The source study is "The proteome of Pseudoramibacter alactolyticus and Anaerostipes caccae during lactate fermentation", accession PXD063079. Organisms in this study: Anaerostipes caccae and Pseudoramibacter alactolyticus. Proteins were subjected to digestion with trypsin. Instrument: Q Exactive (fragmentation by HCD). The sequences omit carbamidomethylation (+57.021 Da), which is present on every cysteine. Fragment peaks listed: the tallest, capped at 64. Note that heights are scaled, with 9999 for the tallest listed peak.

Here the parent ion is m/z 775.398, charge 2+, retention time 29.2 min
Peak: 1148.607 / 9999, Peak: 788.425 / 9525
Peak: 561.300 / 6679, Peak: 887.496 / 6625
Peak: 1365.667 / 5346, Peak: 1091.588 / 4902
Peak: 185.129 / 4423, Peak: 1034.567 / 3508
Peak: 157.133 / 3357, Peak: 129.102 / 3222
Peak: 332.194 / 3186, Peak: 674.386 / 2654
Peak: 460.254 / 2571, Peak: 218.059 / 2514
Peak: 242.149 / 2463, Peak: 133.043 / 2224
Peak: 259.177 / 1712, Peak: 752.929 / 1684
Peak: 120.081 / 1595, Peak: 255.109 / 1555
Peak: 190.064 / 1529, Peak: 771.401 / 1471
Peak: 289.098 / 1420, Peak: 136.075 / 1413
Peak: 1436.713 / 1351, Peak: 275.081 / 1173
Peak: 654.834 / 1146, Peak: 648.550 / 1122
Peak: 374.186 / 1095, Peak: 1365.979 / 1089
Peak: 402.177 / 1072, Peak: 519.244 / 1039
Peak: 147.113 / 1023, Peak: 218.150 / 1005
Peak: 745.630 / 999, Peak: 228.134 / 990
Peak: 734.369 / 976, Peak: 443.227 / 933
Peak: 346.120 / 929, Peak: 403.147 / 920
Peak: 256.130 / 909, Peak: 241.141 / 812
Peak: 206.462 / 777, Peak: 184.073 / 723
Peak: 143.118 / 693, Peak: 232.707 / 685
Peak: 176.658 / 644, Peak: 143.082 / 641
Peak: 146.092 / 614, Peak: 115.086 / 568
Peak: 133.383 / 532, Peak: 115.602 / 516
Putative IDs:
- IAGCGGFVNITQNAK (prob. 0.99)
Mods: only the fixed ones | Elemental formula: C66H108N20O21S | Matched intensity: 81% | Protein match: CoA transferase (ANACAC_03495, B0MIP0) | Location: 388-402 | Neutral mass: 1548.781 Da | Order taken from the database: none
Assigned peaks: y1 = 147.113 | y2 = 218.150 | y3 = 332.194 | y4 = 460.254 | y5 = 561.300 | y6 = 674.386 | y7 = 788.425 | y8 = 887.496 | y9 = 1034.567 | y10 = 1091.588 | y11 = 1148.607 | y12 2+ = 654.834 | y13 = 1365.667 | y14 = 1436.713 | b2 = 185.129 | b3 = 242.149 | b4 = 402.177 | y1-H2O = 129.102 | y4-NH3 = 443.227 | y7-NH3 = 771.401 | a2 = 157.133 | a4 = 374.186 | int GC-CO = 190.064 | int GC = 218.059 | int NI = 228.134 | int GCG = 275.081 | int AGC = 289.098 | int AGCG = 346.120 | immonium F = 120.081 | immonium C(cam) = 133.043